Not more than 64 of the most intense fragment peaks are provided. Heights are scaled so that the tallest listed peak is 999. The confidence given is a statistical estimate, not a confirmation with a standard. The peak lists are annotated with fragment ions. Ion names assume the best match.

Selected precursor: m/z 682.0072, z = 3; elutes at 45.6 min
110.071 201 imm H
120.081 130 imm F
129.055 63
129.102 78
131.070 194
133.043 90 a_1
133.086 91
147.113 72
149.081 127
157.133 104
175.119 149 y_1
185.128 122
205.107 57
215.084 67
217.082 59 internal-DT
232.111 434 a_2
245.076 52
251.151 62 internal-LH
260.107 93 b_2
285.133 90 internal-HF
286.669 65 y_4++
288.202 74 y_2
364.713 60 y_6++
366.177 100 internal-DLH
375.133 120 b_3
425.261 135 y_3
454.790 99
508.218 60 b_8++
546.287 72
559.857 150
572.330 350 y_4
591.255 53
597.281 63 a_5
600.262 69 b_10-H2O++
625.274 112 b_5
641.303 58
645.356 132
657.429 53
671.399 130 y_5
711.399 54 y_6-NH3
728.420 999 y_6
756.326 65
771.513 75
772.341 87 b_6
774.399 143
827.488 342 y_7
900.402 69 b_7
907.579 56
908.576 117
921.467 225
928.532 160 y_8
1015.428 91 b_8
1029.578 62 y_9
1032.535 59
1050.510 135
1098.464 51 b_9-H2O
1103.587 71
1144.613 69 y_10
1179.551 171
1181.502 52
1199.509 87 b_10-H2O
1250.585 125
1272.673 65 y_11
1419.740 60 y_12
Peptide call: C[Carbamidomethyl]VDLHFQDTTVGVFHLR
Confidence: firm
Also possible: none found
PTMs: carbamidomethylation on C1 | Calculated monoisotopic mass: 2042.9996 Da | Error: +0.1 ppm | Protein: Stabilin-2 (STAB2, Q8WWQ8) | Location: 2187-2203 | Species: Homo sapiens | Residues whose order the peaks leave open: C1-V2, L4-H5
Looks chimeric with: IAEEFEVELER, charge 2, m/z 682.34; its peaks: 185.13 is b_2, 546.29 is y_4, 645.36 is y_5, 774.40 is y_6, 921.47 is y_7, 1050.51 is y_8, 1179.55 is y_9, 1250.59 is y_10

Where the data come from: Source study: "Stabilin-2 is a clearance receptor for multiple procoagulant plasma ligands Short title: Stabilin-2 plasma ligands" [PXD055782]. The biological source of the sample is Homo sapiens. Conditions of this sample: material: cultured cells incubated with human plasma; treatment: human plasma and biotin (TurboID proximity labeling); extract: streptavidin pull-down of biotinylated proteins. Proteins were proteolysed with trypsin. Setup: Q Exactive, HCD.